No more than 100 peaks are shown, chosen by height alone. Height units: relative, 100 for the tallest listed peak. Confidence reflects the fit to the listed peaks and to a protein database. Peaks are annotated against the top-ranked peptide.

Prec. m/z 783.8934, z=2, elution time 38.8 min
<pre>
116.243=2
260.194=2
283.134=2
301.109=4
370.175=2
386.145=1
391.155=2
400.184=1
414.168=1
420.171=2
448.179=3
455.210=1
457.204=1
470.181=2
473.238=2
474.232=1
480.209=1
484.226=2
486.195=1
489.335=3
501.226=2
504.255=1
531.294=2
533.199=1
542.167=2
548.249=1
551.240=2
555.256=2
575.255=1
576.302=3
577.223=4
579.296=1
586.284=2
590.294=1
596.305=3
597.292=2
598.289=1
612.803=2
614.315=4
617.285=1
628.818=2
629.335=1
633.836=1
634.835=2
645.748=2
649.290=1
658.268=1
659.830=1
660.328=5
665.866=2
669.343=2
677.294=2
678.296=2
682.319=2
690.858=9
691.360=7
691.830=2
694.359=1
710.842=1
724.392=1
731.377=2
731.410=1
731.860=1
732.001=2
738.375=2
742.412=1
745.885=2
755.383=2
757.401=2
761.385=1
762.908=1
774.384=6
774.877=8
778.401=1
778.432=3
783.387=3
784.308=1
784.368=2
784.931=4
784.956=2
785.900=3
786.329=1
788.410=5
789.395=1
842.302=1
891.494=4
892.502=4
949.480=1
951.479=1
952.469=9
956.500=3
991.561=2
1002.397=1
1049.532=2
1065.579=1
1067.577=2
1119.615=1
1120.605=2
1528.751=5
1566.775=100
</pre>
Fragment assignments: y4 = 489.335, y6 +C(cam)E = 778.401, y7 +L = 891.494, y9 +EV = 1119.615, y10 2+ +F = 633.836, y11 2+ +N = 690.858, y12 2+ +E = 755.383, b3 +GEN = 301.109, b4 +F = 448.179, b5 +E = 577.223, b12 2+ = 710.842, y6-NH3 = 761.385, b6-H2O = 658.268, parent-H2O 2+ = 774.877, parent = 1566.775, y11 2+ isotope = 691.360
Sequences that fit:
1. GENFEVLC(cam)ETIKK - very likely, 90%
Modified residues: carbamidomethylation on C8 | Molecular formula: C68H111N17O23S | Precursor mass error: -2.4 ppm | Intensity explained: 47% | Backbone bonds with an ion: 9 of 12 | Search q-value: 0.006 | Measured neutral mass: 1565.772 Da

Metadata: The enzyme used for digestion was trypsin.